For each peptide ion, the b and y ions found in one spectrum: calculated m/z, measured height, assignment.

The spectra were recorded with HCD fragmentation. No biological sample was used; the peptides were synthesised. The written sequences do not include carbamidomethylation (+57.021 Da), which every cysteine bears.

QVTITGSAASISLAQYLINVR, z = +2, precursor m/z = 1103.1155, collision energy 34
175.119 (30) [y1]
228.134 (47) [b2]
274.187 (10) [y2]
329.182 (51) [b3]
388.230 (28) [y3]
442.266 (6) [b4]
501.314 (21) [y4]
543.314 (3) [b5]
614.398 (19) [y5]
758.404 (3) [b8]
777.462 (24) [y6]
829.441 (4) [b9]
905.520 (23) [y7]
976.557 (43) [y8]
1089.641 (25) [y9]
1176.674 (100) [y10]
1289.758 (34) [y11]
1376.790 (77) [y12]
1447.827 (69) [y13]
1518.864 (46) [y14]
1605.896 (24) [y15]
1662.917 (63) [y16]
1763.965 (60) [y17]
1877.049 (13) [y18]
1978.097 (19) [y19]

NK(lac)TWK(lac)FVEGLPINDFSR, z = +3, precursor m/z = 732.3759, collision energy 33
175.119 (8) [y1]
262.151 (2) [y2]
315.166 (13) [b2]
376.190 (2) [y6++]
401.708 (6) [b5++]
409.219 (13) [y3]
416.214 (5) [b3]
424.717 (18) [y7++]
475.243 (4) [b6++]
524.246 (2) [y4]
602.293 (3) [b4]
638.289 (23) [y5]
751.373 (11) [y6]
802.409 (12) [b5]
848.426 (100) [y7]
949.478 (10) [b6]
961.510 (3) [y8]
1018.532 (17) [y9]
1048.546 (2) [b7]
1147.574 (12) [y10]
1234.610 (2) [b9]
1246.643 (3) [y11]
1393.711 (1) [y12]

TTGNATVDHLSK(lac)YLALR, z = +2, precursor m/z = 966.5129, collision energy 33
175.119 (37) [y1]
203.103 (10) [b2]
288.203 (19) [y2]
359.240 (20) [y3]
374.167 (9) [b4]
445.204 (11) [b5]
472.324 (15) [y4]
546.252 (5) [b6]
586.843 (20) [y9++]
635.388 (22) [y5]
644.356 (9) [y10++]
645.320 (5) [b7]
693.891 (7) [y11++]
744.414 (15) [y12++]
779.933 (13) [y13++]
835.504 (16) [y6]
836.954 (9) [y14++]
865.465 (28) [y15++]
897.406 (9) [b9]
915.989 (11) [y16++]
922.536 (70) [y7]
1010.490 (10) [b10]
1035.620 (53) [y8]
1172.679 (74) [y9]
1287.706 (100) [y10]
1297.638 (4) [b12]
1386.774 (44) [y11]
1460.702 (6) [b13]
1487.822 (41) [y12]
1558.859 (14) [y13]
1729.923 (5) [y15]

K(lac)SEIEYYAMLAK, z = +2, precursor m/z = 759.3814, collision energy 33
147.113 (29) [y1]
218.150 (31) [y2]
288.155 (64) [b2]
331.234 (29) [y3]
417.198 (100) [b3]
462.274 (33) [y4]
530.282 (8) [b4]
533.312 (26) [y5]
659.323 (5) [y11++]
659.325 (5) [b5]
696.375 (27) [y6]
822.388 (4) [b6]
859.438 (51) [y7]
988.481 (61) [y8]
1056.488 (5) [b8]
1101.565 (36) [y9]
1230.608 (35) [y10]
1300.613 (5) [b10]
1317.640 (49) [y11]

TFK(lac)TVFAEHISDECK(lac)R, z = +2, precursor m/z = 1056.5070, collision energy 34
175.119 (85) [y1]
249.123 (18) [b2]
449.239 (100) [b3]
550.287 (30) [b4]

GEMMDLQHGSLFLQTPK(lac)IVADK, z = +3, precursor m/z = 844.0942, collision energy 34
147.113 (17) [y1]
187.071 (24) [b2]
262.140 (15) [y2]
318.112 (13) [b3]
333.177 (20) [y3]
421.753 (30) [y7++]
432.245 (34) [y4]
472.277 (6) [y8++]
545.329 (21) [y5]
673.797 (2) [b12++]
677.263 (3) [b6]
745.445 (9) [y6]
842.498 (100) [y7]
844.892 (2) [b15++]
863.480 (3) [y15++]
942.381 (10) [b8]
943.546 (45) [y8]
999.402 (6) [b9]
1041.565 (2) [y18++]
1071.604 (22) [y9]
1086.434 (20) [b10]
1099.553 (3) [b19++]
1107.085 (2) [y19++]
1184.688 (14) [y10]
1199.518 (33) [b11]
1331.757 (7) [y11]
1346.587 (34) [b12]
1459.671 (12) [b13]
1587.729 (4) [b14]
1725.953 (2) [y15]

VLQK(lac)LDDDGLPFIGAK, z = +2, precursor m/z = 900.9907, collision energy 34
147.113 (24) [y1]
213.160 (19) [b2]
218.150 (9) [y2]
275.171 (38) [y3]
341.218 (15) [b3]
388.255 (22) [y4]
535.324 (5) [y5]
541.334 (18) [b4]
632.377 (100) [y6]
745.461 (4) [y7]
802.482 (15) [y8]
917.509 (13) [y9]
1032.536 (9) [y10]
1056.521 (7) [b9]
1147.563 (29) [y11]
1260.647 (23) [y12]
1460.763 (7) [y13]

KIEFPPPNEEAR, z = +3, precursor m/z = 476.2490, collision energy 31
175.119 (91) [y1]
242.186 (5) [b2]
246.156 (14) [y2]
308.179 (8) [b5++]
356.705 (18) [b6++]
371.229 (14) [b3]
375.199 (33) [y3]
406.698 (20) [y7++]
455.225 (3) [y8++]
462.253 (4) [b8++]
504.241 (6) [y4]
518.297 (91) [b4]
528.759 (3) [y9++]
615.350 (73) [b5]
618.284 (19) [y5]
712.403 (8) [b6]
715.337 (100) [y6]
812.390 (12) [y7]

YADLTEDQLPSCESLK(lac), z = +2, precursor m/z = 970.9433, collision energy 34
235.108 (28) [b2]
350.135 (100) [b3]
463.219 (4) [b4]
564.266 (8) [b5]

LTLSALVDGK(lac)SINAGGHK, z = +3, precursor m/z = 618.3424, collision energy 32
147.113 (16) [y1]
215.139 (100) [b2]
284.172 (30) [y2]
292.151 (2) [y6++]
328.223 (2) [b3]
341.193 (10) [y3]
348.693 (1) [y7++]
398.215 (31) [y4]
415.255 (5) [b4]
469.252 (31) [y5]
486.292 (21) [b5]
492.267 (6) [y9++]
520.778 (13) [y10++]
578.291 (29) [y11++]
583.295 (53) [y6]
599.376 (10) [b6]
627.826 (35) [y12++]
684.367 (23) [y13++]
696.379 (23) [y7]
698.445 (2) [b7]
719.886 (25) [y14++]
763.402 (37) [y15++]
783.411 (99) [y8]
785.428 (6) [b16++]
819.944 (22) [y16++]
870.468 (5) [y17++]
983.527 (14) [y9]
1040.548 (53) [y10]
1070.609 (1) [b10]
1155.575 (96) [y11]
1254.644 (34) [y12]
1367.728 (5) [y13]
1438.765 (1) [y14]
1525.797 (1) [y15]